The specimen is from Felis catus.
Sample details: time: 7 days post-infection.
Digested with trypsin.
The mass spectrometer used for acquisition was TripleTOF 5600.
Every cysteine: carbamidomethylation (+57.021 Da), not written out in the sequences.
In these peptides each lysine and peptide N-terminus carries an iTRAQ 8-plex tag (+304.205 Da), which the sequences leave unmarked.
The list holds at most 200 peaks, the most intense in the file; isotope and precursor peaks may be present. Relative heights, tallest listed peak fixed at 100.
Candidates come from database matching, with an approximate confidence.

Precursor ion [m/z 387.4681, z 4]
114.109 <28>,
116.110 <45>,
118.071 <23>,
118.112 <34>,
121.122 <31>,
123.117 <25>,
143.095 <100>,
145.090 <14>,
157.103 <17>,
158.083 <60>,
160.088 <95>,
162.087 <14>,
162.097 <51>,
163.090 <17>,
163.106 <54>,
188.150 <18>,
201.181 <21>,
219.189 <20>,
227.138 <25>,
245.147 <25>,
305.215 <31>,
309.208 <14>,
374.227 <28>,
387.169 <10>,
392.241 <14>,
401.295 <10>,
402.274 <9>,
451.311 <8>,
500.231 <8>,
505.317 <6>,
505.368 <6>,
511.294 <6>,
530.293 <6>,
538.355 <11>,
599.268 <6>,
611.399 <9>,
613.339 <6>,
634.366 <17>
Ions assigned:
114.109	reporter
116.110	reporter
118.112	reporter
121.122	reporter
305.215	cleaved tag
392.241	b1
451.311	y1
538.355	y2
634.366	b3
Potential peptides: {"SLEEM[+15.9949]VSK": "very likely"}
Modifications: oxidation on M5 | Calculated monoisotopic mass: 1545.8534 Da | Bonds covered: 4 of 7 | Protein match: 6-phosphogluconate dehydrogenase, decarboxylating (PGD, A0ABI8A0Y7) | Species: Felis catus | Precursor neutral mass: 1545.843 Da | Order not shown by the fragments: L2-E3, E4-V6